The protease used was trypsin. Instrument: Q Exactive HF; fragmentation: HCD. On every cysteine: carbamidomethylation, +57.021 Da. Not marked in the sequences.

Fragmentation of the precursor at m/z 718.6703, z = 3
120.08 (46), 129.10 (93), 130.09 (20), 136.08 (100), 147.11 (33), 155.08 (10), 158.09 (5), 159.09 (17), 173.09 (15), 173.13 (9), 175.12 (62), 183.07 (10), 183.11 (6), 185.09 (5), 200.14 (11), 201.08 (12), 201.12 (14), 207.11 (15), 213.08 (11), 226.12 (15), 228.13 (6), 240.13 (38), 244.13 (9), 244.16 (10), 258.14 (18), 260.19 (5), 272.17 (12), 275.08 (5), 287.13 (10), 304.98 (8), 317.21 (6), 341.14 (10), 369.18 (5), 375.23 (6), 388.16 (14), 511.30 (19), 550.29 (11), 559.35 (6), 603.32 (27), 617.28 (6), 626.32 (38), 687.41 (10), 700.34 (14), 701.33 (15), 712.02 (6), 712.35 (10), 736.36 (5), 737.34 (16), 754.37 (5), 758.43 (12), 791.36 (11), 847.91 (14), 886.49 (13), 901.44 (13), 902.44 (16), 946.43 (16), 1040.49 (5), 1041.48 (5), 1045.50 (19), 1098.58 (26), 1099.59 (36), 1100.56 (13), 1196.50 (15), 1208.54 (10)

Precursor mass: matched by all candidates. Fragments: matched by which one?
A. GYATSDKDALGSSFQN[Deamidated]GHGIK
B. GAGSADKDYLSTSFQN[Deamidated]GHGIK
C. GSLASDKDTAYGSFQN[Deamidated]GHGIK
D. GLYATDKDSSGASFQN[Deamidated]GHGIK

GSLASDKDTAYGSFQN[Deamidated]GHGIK, listed as C.

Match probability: 98%
Peak assignments: imm(F) 120.08 | y1-H2O 129.10 | y1-NH3 130.09 | imm(Y) 136.08 | y1 147.11 | b3-H2O 240.13 | b3 258.14 | y2 260.19 | y3 317.21 | y7-NH3++ 369.18 | y5 511.30 | y6 626.32 | y7-NH3 737.34 | y7 754.37 | y8 901.44 | b10 946.43 | y20-NH3++ 1040.49 | y10 1045.50 | y11 1208.54